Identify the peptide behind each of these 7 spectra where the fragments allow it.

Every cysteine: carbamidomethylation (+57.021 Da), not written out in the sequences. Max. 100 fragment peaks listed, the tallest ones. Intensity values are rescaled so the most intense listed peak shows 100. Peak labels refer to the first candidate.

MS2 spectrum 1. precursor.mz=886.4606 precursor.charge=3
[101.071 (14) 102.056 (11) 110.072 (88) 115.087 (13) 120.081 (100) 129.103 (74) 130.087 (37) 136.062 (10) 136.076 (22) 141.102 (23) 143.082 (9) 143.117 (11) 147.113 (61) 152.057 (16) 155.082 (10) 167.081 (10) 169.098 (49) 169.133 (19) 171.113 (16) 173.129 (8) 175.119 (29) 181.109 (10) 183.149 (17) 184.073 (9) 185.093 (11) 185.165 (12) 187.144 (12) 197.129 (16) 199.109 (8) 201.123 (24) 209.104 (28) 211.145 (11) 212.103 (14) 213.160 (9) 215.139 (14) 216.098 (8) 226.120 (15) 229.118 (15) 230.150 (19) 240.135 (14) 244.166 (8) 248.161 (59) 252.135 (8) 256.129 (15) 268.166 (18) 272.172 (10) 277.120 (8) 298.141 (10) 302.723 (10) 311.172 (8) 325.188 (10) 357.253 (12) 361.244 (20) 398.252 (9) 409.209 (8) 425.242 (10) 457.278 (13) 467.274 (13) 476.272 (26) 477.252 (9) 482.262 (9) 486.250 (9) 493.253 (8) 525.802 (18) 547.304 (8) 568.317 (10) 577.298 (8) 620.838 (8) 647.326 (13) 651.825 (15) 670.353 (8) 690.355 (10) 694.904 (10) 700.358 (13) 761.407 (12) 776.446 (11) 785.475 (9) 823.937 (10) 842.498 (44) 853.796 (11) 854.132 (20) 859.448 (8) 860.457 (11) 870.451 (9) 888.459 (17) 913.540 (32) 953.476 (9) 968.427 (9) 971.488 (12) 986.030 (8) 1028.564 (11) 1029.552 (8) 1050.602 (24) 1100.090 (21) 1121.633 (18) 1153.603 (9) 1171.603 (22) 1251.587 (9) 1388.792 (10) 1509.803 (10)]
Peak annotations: 101.071 = Q immonium; 110.072 = H immonium; 129.103 = y1-H2O; 130.087 = y1-NH3; 147.113 = y1; 216.098 = int. SGA; 226.120 = int. AGP; 230.150 = y2-H2O; 248.161 = y2; 256.129 = int. SPA; 268.166 = int. PAV; 325.188 = int. AGPV; 361.244 = y3; 398.252 = b3; 425.242 = int. PVID; 457.278 = y9(2+); 467.274 = b4-H3PO4; 476.272 = y4; 486.250 = b10-H3PO4(2+); 525.802 = y10(2+); 547.304 = int. PAVAHA; 568.317 = b5-H3PO4; 670.353 = b14-H3PO4(2+); 694.904 = y14(2+); 785.475 = y7; 823.937 = b17-H3PO4(2+); 842.498 = y8; 853.796 = precursor-H3PO4(3+); 854.132 = precursor-H3PO4(3+) 13C; 859.448 = b18-H3PO4(2+); 870.451 = b9-H3PO4; 913.540 = y9; 968.427 = b9; 971.488 = b10-H3PO4; 986.030 = b21-H3PO4(2+); 1050.602 = y10; 1100.090 = b23-H3PO4(2+); 1121.633 = y11; 1171.603 = b12-H3PO4; 1251.587 = b12-H2O; 1388.792 = y14; 1509.803 = b16-H3PO4
Leading candidate: RIQS[Phospho]TSSGATLSPAVAHAGPVIDITK
Confidence in the match: weak, 45%
Other candidates: RIQSTSSGAT[Phospho]LSPAVAHAGPVIDITK (very weak, 15%); RIQSTS[Phospho]SGATLSPAVAHAGPVIDITK (very weak, 15%); RIQST[Phospho]SSGATLSPAVAHAGPVIDITK (very weak, 10%); anything else (very weak, 15%)
The peaks do not settle the modification site.
Protein: Phosphoglycerate mutase family domain-containing protein (NCU01845, V5IN65)
Taxon: Neurospora crassa

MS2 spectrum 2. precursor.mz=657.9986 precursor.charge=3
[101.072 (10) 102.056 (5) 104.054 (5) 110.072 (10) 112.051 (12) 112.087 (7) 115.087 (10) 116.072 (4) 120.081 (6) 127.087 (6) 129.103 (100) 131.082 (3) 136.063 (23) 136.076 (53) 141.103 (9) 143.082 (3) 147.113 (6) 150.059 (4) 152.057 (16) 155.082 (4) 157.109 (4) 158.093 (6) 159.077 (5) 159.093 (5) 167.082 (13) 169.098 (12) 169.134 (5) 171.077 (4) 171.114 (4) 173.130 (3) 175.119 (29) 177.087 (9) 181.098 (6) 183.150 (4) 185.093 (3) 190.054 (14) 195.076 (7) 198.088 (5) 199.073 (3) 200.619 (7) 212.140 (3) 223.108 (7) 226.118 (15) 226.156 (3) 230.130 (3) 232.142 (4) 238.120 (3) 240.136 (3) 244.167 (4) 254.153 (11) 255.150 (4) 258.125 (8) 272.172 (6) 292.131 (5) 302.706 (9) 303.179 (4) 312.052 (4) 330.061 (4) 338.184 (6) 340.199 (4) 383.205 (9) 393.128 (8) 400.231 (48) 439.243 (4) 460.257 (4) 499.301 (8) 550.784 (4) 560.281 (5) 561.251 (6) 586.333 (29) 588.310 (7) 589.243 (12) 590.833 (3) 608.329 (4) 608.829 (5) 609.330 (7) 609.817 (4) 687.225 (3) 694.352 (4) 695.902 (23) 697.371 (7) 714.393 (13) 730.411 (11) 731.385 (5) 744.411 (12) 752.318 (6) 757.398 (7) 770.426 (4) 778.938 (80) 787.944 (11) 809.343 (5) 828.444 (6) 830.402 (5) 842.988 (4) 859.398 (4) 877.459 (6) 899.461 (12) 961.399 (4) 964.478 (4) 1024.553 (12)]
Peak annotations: 101.072 = Q immonium; 104.054 = M immonium; 112.087 = R-NH3 immonium; 157.109 = y1-H2O; 158.093 = y1-NH3; 175.119 = y1; 190.054 = b1; 226.118 = int. AGP; 254.153 = b2-CH4SO; 303.179 = y2; 590.833 = y12(2+); 695.902 = y14(2+); 730.411 = y15-H3PO4(2+); 757.398 = y8; 778.938 = y16-H3PO4(2+); 842.988 = y17-H3PO4(2+); 1024.553 = y11
Leading candidate: [Acetyl]-M[Oxidation]KPS[Phospho]PIRPVAGPGSGVQR
Confidence in the match: very strong, 99%
Calculated mass: 1970.9761 Da
Explained intensity: 25%
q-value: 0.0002
Protein: Uncharacterized protein (NCU16676, U9WGV9)
Taxon: Neurospora crassa

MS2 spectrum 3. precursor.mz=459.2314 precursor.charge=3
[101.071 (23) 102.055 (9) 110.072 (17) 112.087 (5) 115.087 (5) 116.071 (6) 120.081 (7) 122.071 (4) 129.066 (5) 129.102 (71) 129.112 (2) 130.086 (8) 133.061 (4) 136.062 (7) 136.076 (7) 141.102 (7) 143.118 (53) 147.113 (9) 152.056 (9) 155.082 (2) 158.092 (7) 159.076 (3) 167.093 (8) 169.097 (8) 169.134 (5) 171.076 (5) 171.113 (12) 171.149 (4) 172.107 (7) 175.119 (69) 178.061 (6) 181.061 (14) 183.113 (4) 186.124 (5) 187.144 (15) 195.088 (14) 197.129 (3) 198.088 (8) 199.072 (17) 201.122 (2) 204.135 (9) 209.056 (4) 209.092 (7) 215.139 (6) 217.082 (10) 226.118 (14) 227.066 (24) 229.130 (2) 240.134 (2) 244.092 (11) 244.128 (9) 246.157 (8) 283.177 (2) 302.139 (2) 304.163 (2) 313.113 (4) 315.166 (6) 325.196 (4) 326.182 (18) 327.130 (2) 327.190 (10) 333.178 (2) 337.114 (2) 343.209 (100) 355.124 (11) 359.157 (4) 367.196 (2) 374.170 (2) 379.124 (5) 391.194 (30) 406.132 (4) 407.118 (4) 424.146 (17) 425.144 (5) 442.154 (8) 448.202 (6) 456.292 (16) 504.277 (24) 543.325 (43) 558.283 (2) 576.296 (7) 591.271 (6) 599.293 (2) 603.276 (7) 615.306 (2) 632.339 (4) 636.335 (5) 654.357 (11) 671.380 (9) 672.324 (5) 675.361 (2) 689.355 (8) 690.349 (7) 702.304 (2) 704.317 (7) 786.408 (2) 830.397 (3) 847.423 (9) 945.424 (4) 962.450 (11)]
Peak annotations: 101.071 = Q immonium; 102.055 = E immonium; 112.087 = R-NH3 immonium; 129.112 = R immonium; 143.118 = a2; 158.092 = y1-NH3; 171.113 = b2; 175.119 = y1; 244.128 = y4-NH3(2+); 304.163 = y2; 359.157 = int. DKD; 374.170 = y3-NH3; 391.194 = y3; 504.277 = y4; 615.306 = y5-NH3; 632.339 = y5; 672.324 = y6-NH3; 689.355 = y6; 830.397 = y8-NH3; 847.423 = y8; 945.424 = y9-NH3; 962.450 = y9
Leading candidate: AVDKDGTGQLSER
Confidence in the match: very strong, 99%
Calculated mass: 1374.6739 Da
Explained intensity: 29%
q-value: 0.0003
Protein: EF hand domain-containing protein (pef-1, V5IQJ2)
Taxon: Neurospora crassa

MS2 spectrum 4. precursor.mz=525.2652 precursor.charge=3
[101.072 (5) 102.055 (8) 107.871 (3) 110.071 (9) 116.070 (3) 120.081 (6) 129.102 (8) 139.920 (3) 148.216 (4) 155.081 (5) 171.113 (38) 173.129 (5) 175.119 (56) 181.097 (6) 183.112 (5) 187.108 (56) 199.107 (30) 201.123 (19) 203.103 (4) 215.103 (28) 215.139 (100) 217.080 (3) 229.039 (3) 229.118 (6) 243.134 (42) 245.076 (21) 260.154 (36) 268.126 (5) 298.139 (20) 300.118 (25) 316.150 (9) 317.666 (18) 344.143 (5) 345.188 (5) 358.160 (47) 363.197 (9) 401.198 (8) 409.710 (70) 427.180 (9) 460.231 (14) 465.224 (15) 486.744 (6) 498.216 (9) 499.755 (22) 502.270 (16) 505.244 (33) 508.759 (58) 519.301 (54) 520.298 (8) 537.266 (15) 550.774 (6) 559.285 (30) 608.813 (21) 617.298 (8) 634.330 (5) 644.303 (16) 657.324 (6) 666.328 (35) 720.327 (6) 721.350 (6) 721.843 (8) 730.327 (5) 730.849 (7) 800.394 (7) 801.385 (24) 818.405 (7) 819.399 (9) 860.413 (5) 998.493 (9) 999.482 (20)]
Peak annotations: 102.055 = E immonium; 171.113 = int. TP-CO; 173.129 = int. VT-CO; 175.119 = y1; 181.097 = int. TP-H2O; 183.112 = int. VT-H2O; 187.108 = int. DV-CO; 199.107 = int. TP; 201.123 = int. VT; 215.103 = int. DV; 215.139 = a2; 217.080 = int. ED-CO; 243.134 = b2; 245.076 = int. ED; 260.154 = y4(2+); 298.139 = int. DVT-H2O; 300.118 = int. PSD; 316.150 = int. DVT; 317.666 = y5(2+); 344.143 = int. EDV; 345.188 = int. STR; 358.160 = b3; 401.198 = y7-NH3(2+); 409.710 = y7(2+); 460.231 = y8(2+); 498.216 = int. PTPSD; 499.755 = y9-H2O(2+); 502.270 = y4-NH3; 508.759 = y9(2+); 519.301 = y4; 550.774 = y10-NH3(2+); 559.285 = y10(2+); 608.813 = y11(2+); 617.298 = y5-NH3; 634.330 = y5; 644.303 = int. PSDSTR; 657.324 = y12-H2O(2+); 666.328 = y12(2+); 721.350 = y6; 721.843 = y13-H2O(2+); 730.849 = y13(2+); 800.394 = y7-H2O; 801.385 = y7-NH3; 818.405 = y7; 998.493 = y9-H2O; 999.482 = y9-NH3
Leading candidate: IEDVTPTPSDSTRR
Confidence in the match: very strong, 99%
Calculated mass: 1572.7744 Da
Explained intensity: 85%
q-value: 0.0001
Protein: Small ribosomal subunit protein uS11 (rps-14, P19115)
Taxon: Neurospora crassa

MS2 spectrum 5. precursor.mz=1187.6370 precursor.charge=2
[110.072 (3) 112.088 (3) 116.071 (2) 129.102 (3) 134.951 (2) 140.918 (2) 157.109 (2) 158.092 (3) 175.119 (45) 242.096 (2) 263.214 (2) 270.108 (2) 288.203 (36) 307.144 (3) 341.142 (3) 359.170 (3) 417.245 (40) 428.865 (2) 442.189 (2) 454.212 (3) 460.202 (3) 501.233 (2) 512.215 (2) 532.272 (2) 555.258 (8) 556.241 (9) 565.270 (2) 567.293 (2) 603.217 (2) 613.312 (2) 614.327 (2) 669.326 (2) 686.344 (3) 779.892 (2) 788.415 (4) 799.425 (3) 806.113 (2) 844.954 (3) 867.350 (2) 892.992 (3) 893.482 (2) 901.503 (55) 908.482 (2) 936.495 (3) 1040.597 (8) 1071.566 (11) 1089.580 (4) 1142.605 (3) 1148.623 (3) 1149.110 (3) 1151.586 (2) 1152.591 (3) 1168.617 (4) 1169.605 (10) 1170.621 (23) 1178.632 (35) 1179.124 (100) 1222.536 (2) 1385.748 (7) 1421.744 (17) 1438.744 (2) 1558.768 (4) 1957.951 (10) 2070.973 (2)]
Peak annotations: 110.072 = H immonium; 157.109 = y1-H2O; 158.092 = y1-NH3; 175.119 = y1; 242.096 = b2-H2O; 288.203 = y2; 359.170 = b3; 417.245 = y3; 460.202 = int. SKDE; 532.272 = y4; 555.258 = b5-H2O; 556.241 = b5-NH3; 669.326 = b6-NH3; 686.344 = b6; 779.892 = y13-NH3(2+); 788.415 = y13(2+); 799.425 = b7; 844.954 = y14(2+); 892.992 = y15-NH3(2+); 901.503 = y15(2+); 936.495 = b8; 1071.566 = y9; 1178.632 = precursor-H2O(2+); 1179.124 = precursor-NH3(2+); 1421.744 = y12-NH3; 1438.744 = y12
Leading candidate: QMVVDILHPNRPNISKDELR
Confidence in the match: very strong, 99%
Calculated mass: 2373.2587 Da
Explained intensity: 74%
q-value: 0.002
Protein: 40S ribosomal protein S24 (NCU07182, Q1K5V9)
Taxon: Neurospora crassa

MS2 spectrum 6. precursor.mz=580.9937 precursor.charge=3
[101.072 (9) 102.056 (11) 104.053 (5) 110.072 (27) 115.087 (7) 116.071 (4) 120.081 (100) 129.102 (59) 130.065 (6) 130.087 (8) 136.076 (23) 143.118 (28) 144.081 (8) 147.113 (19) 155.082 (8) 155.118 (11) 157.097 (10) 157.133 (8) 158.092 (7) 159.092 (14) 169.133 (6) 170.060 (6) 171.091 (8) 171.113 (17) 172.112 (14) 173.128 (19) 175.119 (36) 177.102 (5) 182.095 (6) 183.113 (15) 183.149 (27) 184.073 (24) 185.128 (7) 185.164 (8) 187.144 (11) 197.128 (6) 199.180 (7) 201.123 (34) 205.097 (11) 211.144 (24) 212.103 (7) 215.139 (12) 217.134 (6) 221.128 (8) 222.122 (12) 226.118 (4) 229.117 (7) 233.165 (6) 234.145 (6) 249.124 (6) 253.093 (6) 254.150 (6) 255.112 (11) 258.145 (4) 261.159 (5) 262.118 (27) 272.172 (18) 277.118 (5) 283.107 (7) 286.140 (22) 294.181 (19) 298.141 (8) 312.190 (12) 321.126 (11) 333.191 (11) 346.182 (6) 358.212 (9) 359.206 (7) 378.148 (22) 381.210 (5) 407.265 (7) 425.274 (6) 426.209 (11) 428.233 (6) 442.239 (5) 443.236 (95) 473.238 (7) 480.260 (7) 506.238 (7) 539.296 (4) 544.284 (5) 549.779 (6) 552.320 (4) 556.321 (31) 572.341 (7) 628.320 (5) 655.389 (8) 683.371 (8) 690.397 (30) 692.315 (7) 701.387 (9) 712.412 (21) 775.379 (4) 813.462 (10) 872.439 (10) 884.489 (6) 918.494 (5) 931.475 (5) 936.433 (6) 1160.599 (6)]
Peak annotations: 102.056 = E immonium; 120.081 = F immonium; 129.102 = a2; 157.097 = b2; 158.092 = y1-NH3; 175.119 = y1; 222.122 = y4(2+); 254.150 = b3; 258.145 = int. TGV; 294.181 = int. PLT-H2O; 312.190 = int. PLT; 346.182 = y3; 425.274 = int. PLTI; 426.209 = y4-NH3; 443.236 = y4; 539.296 = y5-NH3; 556.321 = y5; 572.341 = int. PLTIF; 655.389 = y6; 701.387 = int. PLTIFE; 712.412 = y7; 813.462 = y8; 884.489 = y9; 1160.599 = y11
Leading candidate: GVPLTIFEATGVLPNGR
Confidence in the match: very strong, 99%
Calculated mass: 1739.9570 Da
Explained intensity: 38%
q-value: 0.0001
Protein: NADPH dehydrogenase (mig-2, Q7SF03)
Taxon: Neurospora crassa

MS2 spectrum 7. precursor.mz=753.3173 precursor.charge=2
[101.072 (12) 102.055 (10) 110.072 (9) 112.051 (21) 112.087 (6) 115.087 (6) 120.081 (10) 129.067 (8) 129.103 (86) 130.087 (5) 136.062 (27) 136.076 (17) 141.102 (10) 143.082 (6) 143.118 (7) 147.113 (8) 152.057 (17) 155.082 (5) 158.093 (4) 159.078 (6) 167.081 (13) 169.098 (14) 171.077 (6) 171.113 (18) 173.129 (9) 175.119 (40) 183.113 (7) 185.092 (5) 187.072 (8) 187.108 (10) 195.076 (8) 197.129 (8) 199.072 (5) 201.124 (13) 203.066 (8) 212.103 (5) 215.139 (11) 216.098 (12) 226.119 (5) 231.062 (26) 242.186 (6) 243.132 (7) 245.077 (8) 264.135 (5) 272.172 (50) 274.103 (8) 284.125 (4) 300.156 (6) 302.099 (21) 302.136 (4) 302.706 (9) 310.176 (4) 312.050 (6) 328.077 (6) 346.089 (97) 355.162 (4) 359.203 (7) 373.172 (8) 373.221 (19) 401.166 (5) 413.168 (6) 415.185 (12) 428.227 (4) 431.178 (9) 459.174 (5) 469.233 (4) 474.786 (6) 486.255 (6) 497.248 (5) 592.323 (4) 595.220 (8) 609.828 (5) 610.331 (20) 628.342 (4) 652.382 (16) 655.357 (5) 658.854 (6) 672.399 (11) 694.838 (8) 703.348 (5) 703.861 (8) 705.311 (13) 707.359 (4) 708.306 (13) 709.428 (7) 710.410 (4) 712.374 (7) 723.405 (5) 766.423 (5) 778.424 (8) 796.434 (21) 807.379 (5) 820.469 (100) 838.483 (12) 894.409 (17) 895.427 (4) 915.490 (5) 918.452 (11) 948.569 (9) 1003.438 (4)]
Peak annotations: 102.055 = E immonium; 112.087 = R-NH3 immonium; 143.118 = a2; 158.093 = y1-NH3; 171.113 = b2; 175.119 = y1; 272.172 = y2; 300.156 = b3; 415.185 = b4; 428.227 = y4-H3PO4; 595.220 = y5-H3PO4; 708.306 = y6-H3PO4; 807.379 = y7-H3PO4; 894.409 = y8-H3PO4
Leading candidate: IGEDVSVIS[Phospho]SS[Phospho]PR
Confidence in the match: weak, 50%
Other candidates: IGEDVSVIS[Phospho]S[Phospho]SPR (weak, 40%); IGEDVSVISS[Phospho]S[Phospho]PR (very weak, 5%)
The peaks do not settle the modification site.
Protein: Spindle poison sensitivity protein Scp3 (NCU05007, Q7RWD0)
Taxon: Neurospora crassa

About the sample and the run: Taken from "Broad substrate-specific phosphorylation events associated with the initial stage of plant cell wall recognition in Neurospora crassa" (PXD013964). The analysed material came from Neurospora crassa. Cleaved with trypsin. Instrument | Q Exactive.